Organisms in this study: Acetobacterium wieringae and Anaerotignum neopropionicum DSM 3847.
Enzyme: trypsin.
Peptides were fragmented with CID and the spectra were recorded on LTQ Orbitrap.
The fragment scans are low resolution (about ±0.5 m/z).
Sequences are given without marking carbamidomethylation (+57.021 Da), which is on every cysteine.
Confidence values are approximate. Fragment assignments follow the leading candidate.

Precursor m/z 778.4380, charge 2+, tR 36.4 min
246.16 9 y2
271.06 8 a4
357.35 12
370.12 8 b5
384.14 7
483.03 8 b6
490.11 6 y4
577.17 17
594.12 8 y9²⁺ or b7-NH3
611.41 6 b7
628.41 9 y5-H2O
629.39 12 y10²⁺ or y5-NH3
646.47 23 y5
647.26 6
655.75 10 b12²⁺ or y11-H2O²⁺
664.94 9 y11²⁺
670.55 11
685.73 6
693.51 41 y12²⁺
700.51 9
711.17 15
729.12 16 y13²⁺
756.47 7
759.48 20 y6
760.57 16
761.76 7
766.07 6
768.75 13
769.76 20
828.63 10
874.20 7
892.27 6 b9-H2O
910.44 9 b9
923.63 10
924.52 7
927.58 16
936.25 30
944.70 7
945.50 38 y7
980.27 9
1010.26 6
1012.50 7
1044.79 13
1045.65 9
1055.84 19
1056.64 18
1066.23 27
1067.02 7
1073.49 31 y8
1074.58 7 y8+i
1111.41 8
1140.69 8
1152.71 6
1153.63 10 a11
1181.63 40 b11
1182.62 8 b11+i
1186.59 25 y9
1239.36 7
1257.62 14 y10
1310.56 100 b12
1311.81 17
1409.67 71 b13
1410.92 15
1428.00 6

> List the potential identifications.
VAGAAIQWLRDEVK - firm

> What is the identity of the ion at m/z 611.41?
mz=611.41; ion=b7; description=the first 7 residues (VAGAAIQ), charge 1+

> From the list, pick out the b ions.
b5, b6, b7, b9, b11, b12 and b13.